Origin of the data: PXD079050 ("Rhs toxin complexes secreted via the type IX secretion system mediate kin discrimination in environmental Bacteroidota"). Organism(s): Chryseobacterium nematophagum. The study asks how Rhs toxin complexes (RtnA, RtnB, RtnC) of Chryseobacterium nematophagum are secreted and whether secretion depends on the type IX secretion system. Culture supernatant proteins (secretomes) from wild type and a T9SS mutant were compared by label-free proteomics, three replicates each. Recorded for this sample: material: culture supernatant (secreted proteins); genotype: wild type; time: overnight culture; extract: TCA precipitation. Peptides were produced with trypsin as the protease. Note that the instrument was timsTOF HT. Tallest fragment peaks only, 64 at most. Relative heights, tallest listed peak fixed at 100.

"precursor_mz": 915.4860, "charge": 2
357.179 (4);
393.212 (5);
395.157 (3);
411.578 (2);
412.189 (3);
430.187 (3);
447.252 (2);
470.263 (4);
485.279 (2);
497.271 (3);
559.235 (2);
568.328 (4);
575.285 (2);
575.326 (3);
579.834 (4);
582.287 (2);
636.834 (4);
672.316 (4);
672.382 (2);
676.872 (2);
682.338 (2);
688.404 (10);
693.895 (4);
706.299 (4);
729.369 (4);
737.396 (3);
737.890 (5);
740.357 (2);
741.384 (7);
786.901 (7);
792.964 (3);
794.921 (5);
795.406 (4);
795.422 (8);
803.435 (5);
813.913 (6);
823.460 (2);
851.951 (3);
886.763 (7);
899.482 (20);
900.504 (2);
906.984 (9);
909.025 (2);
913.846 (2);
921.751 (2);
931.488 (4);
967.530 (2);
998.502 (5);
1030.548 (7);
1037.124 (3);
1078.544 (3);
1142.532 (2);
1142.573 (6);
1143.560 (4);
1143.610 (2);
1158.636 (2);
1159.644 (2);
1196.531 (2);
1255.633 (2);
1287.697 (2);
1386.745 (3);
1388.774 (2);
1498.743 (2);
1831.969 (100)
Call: GALDSVEKVQDLKNEGK 99%
Theoretical neutral mass: 1828.9531 Da
Intensity explained: 34%
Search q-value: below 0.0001
Peaks accounted for: b9 = 899.482, y6 = 688.404, precursor-NH3++ = 906.984, y14++ iso1 = 795.422, y9 = 1030.548, b15++ = 813.913, b11 = 1142.573, y7 = 803.435, y14++ = 794.921, y8 = 931.488, b7 = 672.316, y12++ = 693.895, b4 = 357.179, y10++ = 579.834, y12 = 1386.745, y4-NH3 = 430.187, y13++ = 737.396, y5 = 575.326, y10 iso1 = 1159.644, b12 = 1255.633, y11 = 1287.697, y10 = 1158.636